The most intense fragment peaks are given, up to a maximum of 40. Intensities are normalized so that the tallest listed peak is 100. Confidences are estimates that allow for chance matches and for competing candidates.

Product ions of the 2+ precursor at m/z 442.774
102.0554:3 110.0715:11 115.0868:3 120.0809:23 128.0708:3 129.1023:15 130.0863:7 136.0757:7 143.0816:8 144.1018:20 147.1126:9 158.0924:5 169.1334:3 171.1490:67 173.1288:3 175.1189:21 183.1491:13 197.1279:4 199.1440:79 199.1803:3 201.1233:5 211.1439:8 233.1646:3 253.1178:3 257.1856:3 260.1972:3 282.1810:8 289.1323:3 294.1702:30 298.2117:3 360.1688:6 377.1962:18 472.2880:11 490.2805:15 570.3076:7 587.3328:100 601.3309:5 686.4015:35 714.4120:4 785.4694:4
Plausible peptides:
- VVVPIAMR, 99%
Modifications: none
Molecular formula: C40H73N11O9S
Monoisotopic mass: 883.5313 Da
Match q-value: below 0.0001
Fragment matches: 158.0924 [y1-NH3], 169.1334 [internal VP-CO], 171.1490 [a2], 175.1189 [y1], 183.1491 [internal PI-CO], 197.1279 [internal VP], 199.1440 [b2], 211.1439 [internal PI], 282.1810 [internal PIA], 289.1323 [y2-NH3], 294.1702 [y5^2], 298.2117 [b3], 360.1688 [y3-NH3], 377.1962 [y3], 490.2805 [y4], 570.3076 [y5-NH3], 587.3328 [y5], 686.4015 [y6], 785.4694 [y7]

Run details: This sample is of Drosophila melanogaster origin. Enzymatic digestion was performed using trypsin. Acquisition: HCD on Q Exactive.